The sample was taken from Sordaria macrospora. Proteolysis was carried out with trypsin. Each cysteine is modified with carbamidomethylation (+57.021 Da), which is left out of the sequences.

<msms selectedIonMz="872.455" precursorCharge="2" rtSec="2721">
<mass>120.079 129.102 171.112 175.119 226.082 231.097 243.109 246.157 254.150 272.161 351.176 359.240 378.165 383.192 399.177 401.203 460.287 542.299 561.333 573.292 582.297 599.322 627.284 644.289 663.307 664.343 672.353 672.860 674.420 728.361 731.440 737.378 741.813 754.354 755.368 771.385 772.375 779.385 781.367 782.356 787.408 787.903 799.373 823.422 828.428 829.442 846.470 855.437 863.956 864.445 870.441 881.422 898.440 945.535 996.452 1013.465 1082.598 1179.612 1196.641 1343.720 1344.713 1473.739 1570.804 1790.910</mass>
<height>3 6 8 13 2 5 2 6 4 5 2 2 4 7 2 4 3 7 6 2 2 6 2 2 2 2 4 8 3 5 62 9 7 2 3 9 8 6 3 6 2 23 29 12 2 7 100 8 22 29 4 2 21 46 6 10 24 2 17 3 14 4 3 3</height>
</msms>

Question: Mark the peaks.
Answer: 175.119 -> y1 +R | 246.157 -> y2 +A | 359.240 -> y3 +I | 460.287 -> y4 +T | 561.333 -> y5 +T | 674.420 -> y6 +L | 731.440 -> y7 +G | 846.470 -> y8 +N[+0.9840] | 945.535 -> y9 +V | 1082.598 -> y10 +H | 1196.641 -> y11 +N | 1343.720 -> y12 +F | 672.353 -> y12 2+ | 787.408 -> y14 2+ +TE | 171.112 -> b2 +VA | 272.161 -> b3 +T | 401.203 -> b4 +E | 799.373 -> b7 +FNH | 898.440 -> b8 +V | 1013.465 -> b9 +N[+0.9840] | 829.442 -> y8-NH3 | 1179.612 -> y11-NH3 | 728.361 -> y13-NH3 2+ | 254.150 -> b3-H2O | 383.192 -> b4-H2O | 781.367 -> b7-H2O | 782.356 -> b7-NH3 | 881.422 -> b8-NH3 | 996.452 -> b9-NH3 | 870.441 -> a8 | 231.097 -> TE internal | 351.176 -> NHV internal | 378.165 -> TEF internal | 399.177 -> FNH internal | 120.079 -> F immonium

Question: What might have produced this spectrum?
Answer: VATEFNHVN[+0.9840]GLTTIAR (confident)

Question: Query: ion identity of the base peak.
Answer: m/z 846.470 is labelled y8, which refers to the last 8 residues (NGLTTIAR), charge 1+.